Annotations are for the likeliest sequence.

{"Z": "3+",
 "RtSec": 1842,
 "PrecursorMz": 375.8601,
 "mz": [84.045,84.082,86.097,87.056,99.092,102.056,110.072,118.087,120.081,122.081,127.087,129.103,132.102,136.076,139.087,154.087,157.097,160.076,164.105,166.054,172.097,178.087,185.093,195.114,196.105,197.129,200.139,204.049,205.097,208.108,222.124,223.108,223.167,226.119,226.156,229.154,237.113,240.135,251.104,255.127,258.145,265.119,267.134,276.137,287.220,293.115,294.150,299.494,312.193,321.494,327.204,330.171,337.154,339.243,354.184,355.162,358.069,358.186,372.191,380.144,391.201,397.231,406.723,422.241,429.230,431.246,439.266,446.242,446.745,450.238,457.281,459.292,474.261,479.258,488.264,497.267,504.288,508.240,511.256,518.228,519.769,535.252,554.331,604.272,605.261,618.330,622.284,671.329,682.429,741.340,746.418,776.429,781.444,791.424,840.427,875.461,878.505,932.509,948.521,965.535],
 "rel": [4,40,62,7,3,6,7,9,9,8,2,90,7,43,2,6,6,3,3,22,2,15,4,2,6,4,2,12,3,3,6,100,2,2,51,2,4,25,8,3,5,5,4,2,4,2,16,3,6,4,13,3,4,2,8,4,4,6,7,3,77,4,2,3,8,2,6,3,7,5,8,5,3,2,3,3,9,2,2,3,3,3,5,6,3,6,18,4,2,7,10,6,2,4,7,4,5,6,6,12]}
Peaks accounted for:
Imm-E-H2O: 84.045
Imm-K-NH3: 84.082
Imm-L/I: 86.097
Imm-N: 87.056
Imm-E: 102.056
Imm-Y: 136.076
y3-CH4SO²⁺: 164.105
y1: 166.054
y3²⁺: 196.105
a2: 223.108
int. PK: 226.156
int. EK-H2O: 240.135
b2: 251.104
int. EK: 258.145
int. YE-CO: 265.119
y2-H2O: 276.137
int. YE: 293.115
y2: 294.150
y3-CH4SO: 327.204
int. LPK: 339.243
int. EKN: 372.191
b3: 380.144
y3: 391.201
y7-H2O²⁺: 429.230
y4: 504.288
b4: 508.240
y8-NH3²⁺: 511.256
y8²⁺: 519.769
int. YEKN: 535.252
y5-CH4SO: 554.331
b5-H2O: 604.272
b5-NH3: 605.261
y5: 618.330
b5: 622.284
y6-CH4SO: 682.429
y6: 746.418
y7: 875.461
Putative IDs:
* SYEKNLPKM[+15.9949] (firm, 99%)
Theoretical neutral mass: 1124.5536 Da
Mass error: +4.3 ppm
Cleavages seen: 8 of 8
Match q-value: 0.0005
Source protein: Arf-GAP with coiled-coil, ANK repeat and PH domain-containing protein 2 (ACAP2, Q15057)
Protein positions: 614-622
Organism: Homo sapiens
Observed mass: 1124.558 Da
Order not shown by the fragments: none

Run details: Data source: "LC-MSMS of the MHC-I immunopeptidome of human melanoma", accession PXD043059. This sample is of Homo sapiens origin. Sample conditions: extract: MHC class I immunoprecipitated peptides. No protease step here; the peptides were measured undigested. The measurements were made on orbitrap.